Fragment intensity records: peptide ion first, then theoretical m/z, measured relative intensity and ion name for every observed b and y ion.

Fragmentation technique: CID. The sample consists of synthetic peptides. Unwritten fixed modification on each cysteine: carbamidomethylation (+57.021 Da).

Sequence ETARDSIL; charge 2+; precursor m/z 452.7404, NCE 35
132.102:461 = y1
231.098:38 = b2
245.186:192 = y2
387.193:461 = b7^2+
447.245:38 = y4
573.263:38 = b5
603.346:77 = y5
660.295:115 = b6
674.383:154 = y6
773.379:999 = b7

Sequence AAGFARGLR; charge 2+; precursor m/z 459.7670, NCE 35
143.081:156 = b2
175.119:661 = y1
200.103:182 = b3
251.166:26 = y4^2+
286.685:65 = y5^2+
288.203:78 = y2
316.169:26 = b7^2+
345.224:636 = y3
347.171:91 = b4
360.219:143 = y6^2+
372.711:13 = b8^2+
388.730:493 = y7^2+
418.208:52 = b5
424.248:234 = y8^2+
501.326:39 = y4
572.363:91 = y5
574.310:272 = b6
631.331:117 = b7
719.431:13 = y6
744.415:999 = b8
776.453:78 = y7

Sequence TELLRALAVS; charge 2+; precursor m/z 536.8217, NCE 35
205.118:40 = y2
231.098:40 = b2
276.155:60 = y3
344.182:20 = b3
389.239:20 = y4
399.248:20 = b7^2+
421.777:20 = y8^2+
434.766:130 = b8^2+
457.266:40 = b4
460.277:40 = y5
484.300:999 = b9^2+
486.298:30 = y9^2+
613.367:40 = b5
616.378:40 = y6
684.404:10 = b6
729.462:20 = y7
797.488:210 = b7
842.546:70 = y8
868.525:190 = b8
967.594:30 = b9

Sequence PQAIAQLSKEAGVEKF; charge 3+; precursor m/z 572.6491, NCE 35
166.086:20 = y1
226.119:120 = b2
294.181:60 = y2
297.156:90 = b3
410.240:110 = b4
423.224:30 = y3
454.248:30 = y8^2+
469.277:20 = b9^2+
481.277:50 = b5
497.764:50 = y9^2+
522.292:30 = y4
533.798:60 = b10^2+
554.306:160 = y10^2+
579.314:30 = y5
597.828:30 = b12^2+
609.336:110 = b6
618.335:80 = y11^2+
647.362:50 = b13^2+
650.351:70 = y6
653.854:230 = y12^2+
710.396:190 = y13^2+
711.883:120 = b14^2+
722.420:100 = b7
745.914:999 = y14^2+
775.930:290 = b15^2+
779.393:70 = y7
809.452:150 = b8
907.488:30 = y8
937.547:20 = b9
994.520:40 = y9
1107.604:10 = y10

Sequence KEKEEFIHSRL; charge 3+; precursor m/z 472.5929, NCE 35
256.651:390 = y4^2+
258.145:40 = b2
288.203:30 = y2
313.193:100 = y5^2+
375.235:390 = y3
386.240:30 = b3
386.727:160 = y6^2+
396.200:50 = b6^2+
451.248:120 = y7^2+
452.742:110 = b7^2+
512.294:939 = y4
515.282:90 = b4
521.272:120 = b8^2+
579.817:390 = y9^2+
625.378:140 = y5
642.838:100 = b10^2+
644.325:999 = b5
772.446:50 = y6
791.393:60 = b6
901.489:40 = y7
904.477:70 = b7
1030.532:40 = y8

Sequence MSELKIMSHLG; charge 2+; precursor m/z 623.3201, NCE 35
189.123:21 = y2
219.080:62 = b2
326.182:73 = y3
348.122:166 = b3
393.221:21 = y7^2+
413.214:166 = y4
417.217:31 = b7^2+
449.763:52 = y8^2+
460.733:21 = b8^2+
461.206:156 = b4
514.284:135 = y9^2+
529.262:999 = b9^2+
544.255:250 = y5
557.800:270 = y10^2+
585.804:749 = b10^2+
589.301:94 = b5
657.339:385 = y6
702.385:208 = b6
785.434:333 = y7
833.426:281 = b7
898.518:229 = y8
920.458:156 = b8
1027.560:62 = y9
1057.517:187 = b9
1114.593:62 = y10

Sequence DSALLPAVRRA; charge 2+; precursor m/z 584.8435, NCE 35
274.103:50 = b3
335.211:30 = y6^2+
387.187:60 = b4
391.753:20 = y7^2+
448.295:20 = y8^2+
483.814:20 = y9^2+
500.271:20 = b5
527.330:999 = y10^2+
540.320:40 = b10^2+
669.415:80 = y6
782.500:20 = y7
923.531:10 = b9

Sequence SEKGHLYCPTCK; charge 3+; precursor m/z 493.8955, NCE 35
147.113:20 = y1
154.075:40 = y2^2+
217.082:220 = b2
253.126:60 = y4^2+
270.132:60 = b5^2+
307.143:140 = y2
326.674:220 = b6^2+
333.141:120 = y5^2+
408.191:559 = y3
414.673:90 = y6^2+
471.215:210 = y7^2+
488.221:370 = b8^2+
505.244:839 = y4
539.257:569 = b5
568.255:160 = y9^2+
587.271:60 = b10^2+
632.302:999 = y10^2+
652.341:350 = b6
665.275:849 = y5
667.287:160 = b11^2+
696.824:40 = y11^2+
815.405:110 = b7
828.338:410 = y6
941.422:50 = y7
975.435:50 = b8

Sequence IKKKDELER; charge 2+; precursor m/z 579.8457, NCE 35
175.119:40 = y1
242.186:150 = b2
304.162:20 = y2
370.281:70 = b3
371.727:10 = b6^2+
395.209:30 = y6^2+
417.246:130 = y3
428.269:10 = b7^2+
459.256:589 = y7^2+
498.376:120 = b4
523.304:470 = y8^2+
546.288:280 = y4
613.403:60 = b5
661.315:609 = y5
742.446:70 = b6
789.410:679 = y6
917.505:999 = y7
984.572:70 = b8
1045.600:10 = y8

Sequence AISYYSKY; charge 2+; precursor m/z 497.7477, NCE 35
182.081:300 = y1
185.128:220 = b2
272.160:50 = b3
310.176:150 = y2
397.208:90 = y3
405.687:70 = y6^2+
407.211:210 = b7^2+
435.224:30 = b4
462.229:20 = y7^2+
560.271:170 = y4
598.287:50 = b5
685.319:140 = b6
723.335:120 = y5
810.367:999 = y6
813.414:500 = b7

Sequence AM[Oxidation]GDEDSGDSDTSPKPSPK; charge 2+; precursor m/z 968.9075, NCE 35
391.128:91 = b4
428.250:272 = y4
635.198:272 = b6
651.812:136 = y13^2+
653.398:500 = y6
722.230:91 = b7
740.430:318 = y7
773.847:318 = y15^2+
831.360:91 = y16^2+
841.478:954 = y8
859.871:636 = y17^2+
894.278:454 = b9
933.389:45 = y18^2+
956.505:136 = y9
1043.537:999 = y10
1096.337:454 = b11
1158.564:136 = y11
1197.385:136 = b12
1215.585:363 = y12
1284.417:182 = b13
1302.617:863 = y13
1417.644:227 = y14
1509.565:136 = b15
1546.687:136 = y15
1693.649:45 = b17
1718.735:91 = y17

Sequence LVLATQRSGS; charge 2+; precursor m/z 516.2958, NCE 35
213.160:410 = b2
250.103:30 = y3
318.159:20 = y6^2+
326.244:250 = b3
391.748:40 = b7^2+
397.281:230 = b4
406.204:240 = y4
410.220:450 = y8^2+
435.264:60 = b8^2+
459.754:50 = y9^2+
463.775:390 = b9^2+
498.329:360 = b5
534.263:210 = y5
626.387:70 = b6
635.311:629 = y6
706.348:519 = y7
782.488:160 = b7
819.432:999 = y8
869.520:70 = b8
918.500:20 = y9
926.542:20 = b9

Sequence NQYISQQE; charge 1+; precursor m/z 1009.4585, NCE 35
404.178:60 = y3
406.172:979 = b3
491.210:509 = y4
519.256:869 = b4
604.294:350 = y5
606.288:200 = b5
734.347:559 = b6
767.357:629 = y6
862.405:999 = b7
895.416:80 = y7